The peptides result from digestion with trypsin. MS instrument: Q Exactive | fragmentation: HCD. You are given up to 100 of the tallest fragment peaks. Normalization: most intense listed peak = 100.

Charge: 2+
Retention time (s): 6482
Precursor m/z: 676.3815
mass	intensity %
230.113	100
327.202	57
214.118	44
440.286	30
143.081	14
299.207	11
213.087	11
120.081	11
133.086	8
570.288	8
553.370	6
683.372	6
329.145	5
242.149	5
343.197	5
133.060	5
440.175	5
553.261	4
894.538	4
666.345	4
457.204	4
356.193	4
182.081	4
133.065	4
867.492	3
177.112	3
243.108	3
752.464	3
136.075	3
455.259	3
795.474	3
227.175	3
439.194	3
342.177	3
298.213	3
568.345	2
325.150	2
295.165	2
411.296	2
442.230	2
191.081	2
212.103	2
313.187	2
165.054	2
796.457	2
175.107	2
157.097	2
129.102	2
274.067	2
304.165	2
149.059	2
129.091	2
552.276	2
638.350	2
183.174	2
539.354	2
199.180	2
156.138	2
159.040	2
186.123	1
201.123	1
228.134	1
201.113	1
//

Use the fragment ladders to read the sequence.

The neutral mass is 1350.748 Da for the 2+ precursor at m/z 676.3815.

y series (read from the C-terminus; start 19.018, water plus a proton):
y1 133.060: +114.042 = N
y2 230.113: +97.053 = P
y3 343.197: +113.084 = L/I
Mass difference, last y ion to MH+: 1008.56 = residues not identified by this step

From the N-terminus, the b series, with one proton (1.007) as its origin:
b? 143.081: +142.074 = a gap consistent with A + A
b? 214.118: +71.037 = A
b? 327.202: +113.084 = L/I
b? 440.286: +113.084 = L/I
b? 553.370: +113.084 = L/I
b? 795.474: +242.104 = maybe N + Q; order not shown
b? 894.538: +99.064 = V

Across the two ladders, b 894.538 to the complement of y 343.197: 115.03 = D

What the steps support is [142.074 Da]ALLL[242.104 Da]VDLPN; they leave the rest open. I and L are not distinguished.

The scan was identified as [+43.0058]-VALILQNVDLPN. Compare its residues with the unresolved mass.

[+43.0058]-V weighs 142.074, for the gap of 142.074.
QN weighs 242.102, for the gap of 242.104.
Its calculated mass is 1350.751 Da, and the precursor gives 1350.748.

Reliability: 90%
Interpreted peaks: y1 = 133.060 | b1 = 143.081 | a2 = 186.123 | int LI-CO = 199.180 | y2-H2O = 212.103 | y2-NH3 = 213.087 | b2 = 214.118 | int LI = 227.175 | y2 = 230.113 | int LQ = 242.149 | int QN = 243.108 | int ALI = 298.213 | a3 = 299.207 | b3 = 327.202 | int NVD = 329.145 | int QNV = 342.177 | y3 = 343.197 | int LQN = 356.193 | int ALIL = 411.296 | b4 = 440.286 | int NVDL = 442.230 | int LQNV = 455.259 | int QNVD = 457.204 | b5 = 553.370 | b7 = 795.474 | b8 = 894.538